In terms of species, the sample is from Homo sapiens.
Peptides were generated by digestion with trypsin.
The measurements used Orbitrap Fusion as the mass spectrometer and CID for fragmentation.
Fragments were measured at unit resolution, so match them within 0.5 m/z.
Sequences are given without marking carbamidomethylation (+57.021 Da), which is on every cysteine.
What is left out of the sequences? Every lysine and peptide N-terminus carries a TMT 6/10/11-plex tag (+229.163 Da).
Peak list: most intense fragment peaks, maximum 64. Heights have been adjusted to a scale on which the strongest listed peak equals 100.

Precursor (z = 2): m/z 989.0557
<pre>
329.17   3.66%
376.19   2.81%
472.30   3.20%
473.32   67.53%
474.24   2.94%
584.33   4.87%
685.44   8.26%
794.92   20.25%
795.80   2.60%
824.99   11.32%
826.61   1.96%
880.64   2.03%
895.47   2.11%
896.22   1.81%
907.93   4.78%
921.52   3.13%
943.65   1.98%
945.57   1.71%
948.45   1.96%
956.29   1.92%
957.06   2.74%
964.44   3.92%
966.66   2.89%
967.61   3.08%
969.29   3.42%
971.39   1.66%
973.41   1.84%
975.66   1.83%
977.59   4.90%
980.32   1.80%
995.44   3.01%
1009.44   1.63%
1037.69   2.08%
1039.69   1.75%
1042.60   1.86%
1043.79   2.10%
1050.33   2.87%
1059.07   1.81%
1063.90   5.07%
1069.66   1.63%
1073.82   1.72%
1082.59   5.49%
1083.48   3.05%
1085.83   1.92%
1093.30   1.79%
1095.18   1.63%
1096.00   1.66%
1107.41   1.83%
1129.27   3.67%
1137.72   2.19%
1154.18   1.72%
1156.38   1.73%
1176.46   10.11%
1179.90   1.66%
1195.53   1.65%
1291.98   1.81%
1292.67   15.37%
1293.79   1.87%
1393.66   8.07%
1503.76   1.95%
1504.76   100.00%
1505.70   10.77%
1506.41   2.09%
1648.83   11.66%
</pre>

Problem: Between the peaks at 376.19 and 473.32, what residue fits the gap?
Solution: gap=97.13; residue=proline (P); residue mass=97.05

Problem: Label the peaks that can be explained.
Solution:
376.19  y(1) +K
473.32  y(2) +P
685.44  y(4) +PD
895.47  y(6) +PI
1393.66  y(11)
1648.83  y(14) +PSA
824.99  y(14)++
329.17  b(1) +V
584.33  b(4) +PSA
995.44  b(8)
1082.59  b(9) +S
1292.67  b(11) +PI
1504.76  b(13) +PD
964.44  y(7)-H2O
977.59  b(8)-H2O
474.24  y(2) M+1
1083.48  b(9) M+1
1293.79  b(11) M+1
1505.70  b(13) M+1

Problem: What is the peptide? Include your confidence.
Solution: VPSAPGQESPIPDPK
Assignment confidence: very high, 99%